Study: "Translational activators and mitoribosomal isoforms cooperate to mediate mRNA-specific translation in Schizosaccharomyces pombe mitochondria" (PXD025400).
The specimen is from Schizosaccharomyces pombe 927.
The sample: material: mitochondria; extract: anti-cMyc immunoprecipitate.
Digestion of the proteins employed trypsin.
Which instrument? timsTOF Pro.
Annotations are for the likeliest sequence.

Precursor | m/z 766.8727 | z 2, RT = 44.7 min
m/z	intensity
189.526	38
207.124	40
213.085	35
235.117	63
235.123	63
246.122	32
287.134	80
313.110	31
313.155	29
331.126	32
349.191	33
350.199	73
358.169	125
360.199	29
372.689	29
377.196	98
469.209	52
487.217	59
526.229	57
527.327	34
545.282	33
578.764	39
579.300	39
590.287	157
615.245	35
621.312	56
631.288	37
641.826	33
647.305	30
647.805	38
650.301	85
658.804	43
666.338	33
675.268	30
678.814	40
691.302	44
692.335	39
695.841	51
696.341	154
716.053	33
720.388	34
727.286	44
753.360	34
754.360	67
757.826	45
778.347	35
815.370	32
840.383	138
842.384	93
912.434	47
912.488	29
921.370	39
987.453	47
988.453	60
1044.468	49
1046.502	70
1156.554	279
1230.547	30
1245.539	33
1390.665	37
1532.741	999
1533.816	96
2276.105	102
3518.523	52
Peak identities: 650.301 y6; 912.434 y8; 1156.554 y10; 647.305 y11++; 1390.665 y12; 695.841 y12++; 377.196 b4; 621.312 b6; 720.388 b7; 1532.741 precursor; 647.805 y11++ isotope
Ranking:
* AAPHPFVYSEDTAK (prob. 90%)
Mods: none
Formula: C70H101N17O22
Bonds covered: 6 of 13
Observed mass: 1531.731 Da
Stretches of unproven order: P5-F6, S9-K14
Probable second peptide in the scan: TGQAEGFSYTEANR, 2+, precursor 765.84. Ions: 287.134 b3; 360.199 y3; 487.217 b5; 590.287 y5; 691.302 b7; 753.360 y6; 840.383 y7; 987.453 y8